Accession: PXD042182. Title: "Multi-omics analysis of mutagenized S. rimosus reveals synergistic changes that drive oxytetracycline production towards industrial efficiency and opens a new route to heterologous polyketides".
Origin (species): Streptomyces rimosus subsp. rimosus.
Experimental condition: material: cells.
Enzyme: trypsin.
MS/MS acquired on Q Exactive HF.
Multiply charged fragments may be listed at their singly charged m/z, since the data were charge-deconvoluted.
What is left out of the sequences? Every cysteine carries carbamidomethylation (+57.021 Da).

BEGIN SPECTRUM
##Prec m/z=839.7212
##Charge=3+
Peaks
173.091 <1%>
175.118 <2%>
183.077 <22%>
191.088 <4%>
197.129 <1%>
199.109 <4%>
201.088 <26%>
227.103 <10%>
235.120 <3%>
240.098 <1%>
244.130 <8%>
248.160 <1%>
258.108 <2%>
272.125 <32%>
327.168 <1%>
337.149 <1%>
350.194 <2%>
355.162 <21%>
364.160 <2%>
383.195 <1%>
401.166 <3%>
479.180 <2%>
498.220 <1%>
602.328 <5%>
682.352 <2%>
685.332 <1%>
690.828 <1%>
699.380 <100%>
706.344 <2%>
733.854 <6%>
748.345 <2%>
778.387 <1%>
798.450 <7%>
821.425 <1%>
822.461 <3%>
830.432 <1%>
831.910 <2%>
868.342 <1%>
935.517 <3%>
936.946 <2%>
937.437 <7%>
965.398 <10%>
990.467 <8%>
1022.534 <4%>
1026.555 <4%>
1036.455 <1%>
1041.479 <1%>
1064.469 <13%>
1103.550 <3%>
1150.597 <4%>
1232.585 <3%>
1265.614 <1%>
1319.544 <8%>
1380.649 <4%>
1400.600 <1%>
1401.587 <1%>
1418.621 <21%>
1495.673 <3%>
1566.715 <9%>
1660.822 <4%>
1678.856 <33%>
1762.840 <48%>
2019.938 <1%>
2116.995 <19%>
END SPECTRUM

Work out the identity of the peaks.
175.118 y1 +R
602.328 y5
699.380 y6 +P
350.194 y6++
798.450 y7 +V
935.517 y8 +H
1022.534 y9 +S
1150.597 y10 +Q
1265.614 y11 +D
1380.649 y12 +D
690.828 y12++
1495.673 y13 +D
748.345 y13++
1566.715 y14 +A
1762.840 y16 +PV
2019.938 y18 +EQ
2116.995 y19 +P
201.088 b2 +(ac)-SA
272.125 b3 +A
401.166 b4 +E
498.220 b5 +P
682.352 y6-NH3
936.946 y17-H2O++
937.437 y17-NH3++
183.077 b2-H2O
173.091 a2
244.130 a3
197.129 internal-PV
199.109 internal-EP-CO
227.103 internal-EP
240.098 internal-EQ-H2O
258.108 internal-EQ
327.168 internal-PQT
337.149 internal-PEQ-H2O
355.162 internal-PEQ
383.195 internal-PVAD

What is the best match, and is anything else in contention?
(ac)-SAAEPEQPVADDDQSHVPPQTTR
Est. probability: 99%